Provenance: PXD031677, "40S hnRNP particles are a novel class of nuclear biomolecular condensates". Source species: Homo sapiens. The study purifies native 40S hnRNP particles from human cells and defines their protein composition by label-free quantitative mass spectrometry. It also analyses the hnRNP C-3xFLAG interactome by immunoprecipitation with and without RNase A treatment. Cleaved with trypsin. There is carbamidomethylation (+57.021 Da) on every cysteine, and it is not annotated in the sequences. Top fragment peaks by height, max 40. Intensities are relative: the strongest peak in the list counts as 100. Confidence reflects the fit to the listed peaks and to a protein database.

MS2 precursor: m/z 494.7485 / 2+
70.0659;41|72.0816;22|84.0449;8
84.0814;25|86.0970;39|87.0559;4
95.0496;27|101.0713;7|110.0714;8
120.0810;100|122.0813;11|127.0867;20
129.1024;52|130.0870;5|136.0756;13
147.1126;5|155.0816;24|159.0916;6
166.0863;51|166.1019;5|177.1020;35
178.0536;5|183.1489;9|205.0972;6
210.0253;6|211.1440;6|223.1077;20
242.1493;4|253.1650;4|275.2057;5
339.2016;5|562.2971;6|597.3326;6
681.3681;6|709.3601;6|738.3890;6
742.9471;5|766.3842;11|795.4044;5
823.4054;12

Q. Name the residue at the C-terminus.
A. Phenylalanine, symbol F.

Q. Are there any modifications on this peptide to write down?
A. No, none.

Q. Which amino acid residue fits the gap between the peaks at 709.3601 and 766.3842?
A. Observed 57.0241, residue mass 57.0215, matched to glycine (G).

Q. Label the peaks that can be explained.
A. 166.09 is y1 | 223.11 is y2 | 562.30 is b4 | 709.36 is b5 | 766.38 is b6 | 823.41 is b7 | 205.10 is y2-H2O | 253.17 is b2-NH3 | 681.37 is a5 | 738.39 is a6 | 84.04 is immonium E-H2O | 86.10 is immonium L/I | 120.08 is immonium F | 136.08 is immonium Y

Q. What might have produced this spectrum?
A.
  IREYFGGF, probability 0.95

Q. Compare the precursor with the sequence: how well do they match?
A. m/z (calc) = 494.7480; error = +1.0 ppm.

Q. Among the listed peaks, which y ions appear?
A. y1 and y2.